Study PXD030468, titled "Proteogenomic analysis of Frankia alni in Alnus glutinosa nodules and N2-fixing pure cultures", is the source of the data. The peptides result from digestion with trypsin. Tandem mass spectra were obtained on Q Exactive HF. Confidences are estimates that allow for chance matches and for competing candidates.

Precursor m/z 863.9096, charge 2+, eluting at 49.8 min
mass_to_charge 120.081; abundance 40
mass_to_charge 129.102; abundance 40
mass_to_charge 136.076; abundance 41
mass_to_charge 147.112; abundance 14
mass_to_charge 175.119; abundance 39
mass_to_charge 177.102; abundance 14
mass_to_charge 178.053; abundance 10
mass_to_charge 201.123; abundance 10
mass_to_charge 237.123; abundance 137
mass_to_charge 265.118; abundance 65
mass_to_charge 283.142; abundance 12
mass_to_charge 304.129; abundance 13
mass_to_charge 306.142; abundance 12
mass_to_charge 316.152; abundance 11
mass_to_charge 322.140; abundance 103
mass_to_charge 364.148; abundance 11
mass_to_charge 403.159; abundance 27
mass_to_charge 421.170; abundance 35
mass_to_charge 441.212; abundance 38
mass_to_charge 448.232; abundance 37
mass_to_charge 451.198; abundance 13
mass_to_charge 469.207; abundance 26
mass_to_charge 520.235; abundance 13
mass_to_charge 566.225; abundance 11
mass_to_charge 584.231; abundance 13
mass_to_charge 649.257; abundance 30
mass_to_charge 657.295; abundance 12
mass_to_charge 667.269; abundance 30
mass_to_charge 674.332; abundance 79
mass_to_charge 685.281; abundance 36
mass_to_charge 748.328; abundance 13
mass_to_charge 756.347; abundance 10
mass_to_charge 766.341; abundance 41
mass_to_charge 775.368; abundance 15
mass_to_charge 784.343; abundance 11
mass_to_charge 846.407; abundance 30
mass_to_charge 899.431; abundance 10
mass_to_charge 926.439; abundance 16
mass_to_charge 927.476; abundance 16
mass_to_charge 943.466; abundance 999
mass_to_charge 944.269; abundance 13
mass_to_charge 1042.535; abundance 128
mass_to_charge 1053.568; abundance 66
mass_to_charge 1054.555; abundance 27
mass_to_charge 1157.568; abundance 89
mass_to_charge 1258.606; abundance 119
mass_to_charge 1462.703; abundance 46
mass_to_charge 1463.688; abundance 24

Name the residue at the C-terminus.
Arginine (R)

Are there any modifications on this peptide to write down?
No, none.

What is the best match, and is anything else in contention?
{"TYGFTDVPATPEAMAR": "99%"}

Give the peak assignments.
m/z 175.119: y(1) +R
m/z 448.232: y(4) +AMA
m/z 674.332: y(6) +PE
m/z 775.368: y(7) +T
m/z 846.407: y(8) +A
m/z 943.466: y(9) +P
m/z 1042.535: y(10) +V
m/z 1157.568: y(11) +D
m/z 1258.606: y(12) +T
m/z 1462.703: y(14) +GF
m/z 265.118: b(2) +TY
m/z 322.140: b(3) +G
m/z 469.207: b(4) +F
m/z 685.281: b(6) +TD
m/z 784.343: b(7) +V
m/z 657.295: y(6)-NH3
m/z 926.439: y(9)-NH3
m/z 304.129: b(3)-H2O
m/z 451.198: b(4)-H2O
m/z 667.269: b(6)-H2O
m/z 766.341: b(7)-H2O
m/z 237.123: a(2)
m/z 441.212: a(4)
m/z 306.142: int(GFT)
m/z 316.152: int(TDV)
m/z 364.148: int(FTD)
m/z 421.170: int(GFTD)
m/z 120.081: immonium F
m/z 136.076: immonium Y

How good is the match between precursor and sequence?
The theoretical m/z is 863.9089, which gives an error of +0.8 ppm.

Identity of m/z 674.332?
The signal at m/z 674.332 corresponds to y(6), namely the last 6 residues (PEAMAR), charge 1+.